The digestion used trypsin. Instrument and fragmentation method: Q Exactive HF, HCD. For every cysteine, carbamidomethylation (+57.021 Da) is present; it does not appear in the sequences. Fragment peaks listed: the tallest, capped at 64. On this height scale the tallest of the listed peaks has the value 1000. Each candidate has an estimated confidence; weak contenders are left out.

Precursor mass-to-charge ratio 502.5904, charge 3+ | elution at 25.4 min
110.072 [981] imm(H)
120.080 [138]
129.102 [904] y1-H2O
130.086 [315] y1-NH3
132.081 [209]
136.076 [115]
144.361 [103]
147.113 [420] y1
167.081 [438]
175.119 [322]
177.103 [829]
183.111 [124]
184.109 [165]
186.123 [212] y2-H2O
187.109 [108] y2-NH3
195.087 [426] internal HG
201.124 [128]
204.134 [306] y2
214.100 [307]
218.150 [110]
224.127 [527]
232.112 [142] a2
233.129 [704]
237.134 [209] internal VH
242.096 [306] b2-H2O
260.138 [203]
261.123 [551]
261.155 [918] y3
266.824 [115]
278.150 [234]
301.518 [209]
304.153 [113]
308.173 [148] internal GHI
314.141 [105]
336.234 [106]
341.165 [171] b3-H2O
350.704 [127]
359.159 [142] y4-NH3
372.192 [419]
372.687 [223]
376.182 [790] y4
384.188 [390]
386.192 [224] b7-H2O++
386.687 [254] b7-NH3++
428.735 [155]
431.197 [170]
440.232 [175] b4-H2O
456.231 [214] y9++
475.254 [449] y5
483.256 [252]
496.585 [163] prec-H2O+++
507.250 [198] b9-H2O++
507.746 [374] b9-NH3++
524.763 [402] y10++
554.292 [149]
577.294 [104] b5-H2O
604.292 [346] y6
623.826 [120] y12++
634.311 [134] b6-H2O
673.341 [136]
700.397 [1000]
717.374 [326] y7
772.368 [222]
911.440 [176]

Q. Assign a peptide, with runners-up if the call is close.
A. QMVVHGHIEVN[+0.9840]GGK
Match confidence: near certain

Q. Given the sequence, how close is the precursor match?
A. Error in ppm: +2.5 (calculated m/z 502.5892).

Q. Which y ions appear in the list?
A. y1, y2, y3, y4, y5, y6, y7, y9, y10 and y12.

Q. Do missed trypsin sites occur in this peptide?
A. Zero.

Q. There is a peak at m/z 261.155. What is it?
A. The peak at m/z 261.155 comes from y3, that is, the last 3 residues (GGK), charge 1+.